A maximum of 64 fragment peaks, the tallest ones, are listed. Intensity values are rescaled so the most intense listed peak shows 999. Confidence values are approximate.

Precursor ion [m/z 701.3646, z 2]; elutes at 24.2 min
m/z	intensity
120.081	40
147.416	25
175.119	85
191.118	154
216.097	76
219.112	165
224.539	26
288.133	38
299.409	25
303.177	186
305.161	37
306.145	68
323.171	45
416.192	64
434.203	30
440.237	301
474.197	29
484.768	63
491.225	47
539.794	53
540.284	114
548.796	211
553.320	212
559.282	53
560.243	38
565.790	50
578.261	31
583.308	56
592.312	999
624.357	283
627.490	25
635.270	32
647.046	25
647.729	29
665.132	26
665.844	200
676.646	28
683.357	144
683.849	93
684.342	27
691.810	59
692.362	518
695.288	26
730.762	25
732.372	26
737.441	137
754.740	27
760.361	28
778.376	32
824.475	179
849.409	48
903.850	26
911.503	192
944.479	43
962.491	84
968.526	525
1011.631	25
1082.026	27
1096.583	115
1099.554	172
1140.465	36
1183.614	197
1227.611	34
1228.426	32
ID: AFSQGSSLALHQR (99%)
Mods: none; Chemical formula: C60H96N20O19; Calculated monoisotopic mass: 1400.7161 Da; Bond coverage: 12 of 12; Stretches of unproven order: none
What each peak is:
y11++	592.31
y9	968.53
precursor-H2O++	692.36
y3	440.24
y5	624.36
y4	553.32
y10++	548.80
y12++	665.84
y11	1183.61
y8	911.50
y2	303.18
y7	824.48
b11	1099.55
b2	219.11
a2	191.12
y6	737.44
y10	1096.58
y10-NH3++	540.28
y1	175.12
b10	962.49
int SQ	216.10
b3	306.15
b4-H2O	416.19
y9++	484.77
y11-H2O++	583.31
y10-H2O++	539.79
b9	849.41
b5	491.23
b10-H2O	944.48
imm. F	120.08
b6-H2O	560.24
b3-H2O	288.13
b12	1227.61
b8	778.38
b6	578.26
b4	434.20
b5-NH3	474.20
b8-H2O	760.36

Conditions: Fragmented by HCD. Origin: chemical peptide synthesis.